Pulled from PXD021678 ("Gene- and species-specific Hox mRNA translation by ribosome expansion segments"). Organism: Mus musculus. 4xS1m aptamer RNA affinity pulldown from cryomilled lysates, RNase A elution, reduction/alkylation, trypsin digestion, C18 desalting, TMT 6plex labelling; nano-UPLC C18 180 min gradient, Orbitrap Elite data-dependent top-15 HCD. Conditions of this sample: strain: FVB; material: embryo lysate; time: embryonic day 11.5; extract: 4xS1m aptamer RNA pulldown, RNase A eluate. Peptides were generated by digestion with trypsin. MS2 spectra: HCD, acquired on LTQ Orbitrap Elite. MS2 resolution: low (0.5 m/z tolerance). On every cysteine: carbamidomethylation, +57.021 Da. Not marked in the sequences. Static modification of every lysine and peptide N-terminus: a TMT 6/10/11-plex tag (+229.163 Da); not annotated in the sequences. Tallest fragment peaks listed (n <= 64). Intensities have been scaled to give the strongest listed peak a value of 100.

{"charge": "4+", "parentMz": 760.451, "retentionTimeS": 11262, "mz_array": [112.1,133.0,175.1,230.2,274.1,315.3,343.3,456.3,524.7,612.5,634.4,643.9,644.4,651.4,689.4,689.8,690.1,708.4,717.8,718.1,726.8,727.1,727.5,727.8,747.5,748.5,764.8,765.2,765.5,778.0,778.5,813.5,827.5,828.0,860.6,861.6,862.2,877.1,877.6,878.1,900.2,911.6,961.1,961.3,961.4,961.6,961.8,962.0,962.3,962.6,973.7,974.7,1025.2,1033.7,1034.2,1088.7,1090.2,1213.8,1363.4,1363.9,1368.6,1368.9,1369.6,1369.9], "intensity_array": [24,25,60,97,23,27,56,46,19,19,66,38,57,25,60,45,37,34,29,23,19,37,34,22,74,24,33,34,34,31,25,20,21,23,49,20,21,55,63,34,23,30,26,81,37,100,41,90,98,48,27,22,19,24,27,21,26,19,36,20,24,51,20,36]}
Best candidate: LLVGSKDDERVPALNLLICLVSR - 0.99
Mods: only the fixed ones
Chemical formula: C129[13C]8H238N34[15N]2O38S
Backbone bonds with an ion: 12 of 22
From protein: Gem-associated protein 2 (Gemin2, Q9CQQ4)
Taxon: Mus musculus
Measured neutral mass: 3037.775 Da
Stretches of unproven order: V3-G4, S5-D8, R10-V11, P12-L14, C19-S22
Peaks accounted for: 175.1 [y1]; 634.4 [y5]; 747.5 [y6]; 860.6 [y7]; 973.7 [y8]; 1368.9 [y12]; 877.1 [y15^2]; 862.2 [y21^3]; 343.3 [b1]; 456.3 [b2]; 612.5 [b4]; 643.9 [b8^2]; 708.4 [b9^2]; 651.4 [b14^3]; 1033.7 [b15^2]; 689.4 [b15^3]; 1090.2 [b16^2]; 727.1 [b16^3]; 765.2 [b17^3]; 315.3 [a1]; 748.5 [y6 M+1]; 861.6 [y7 M+1]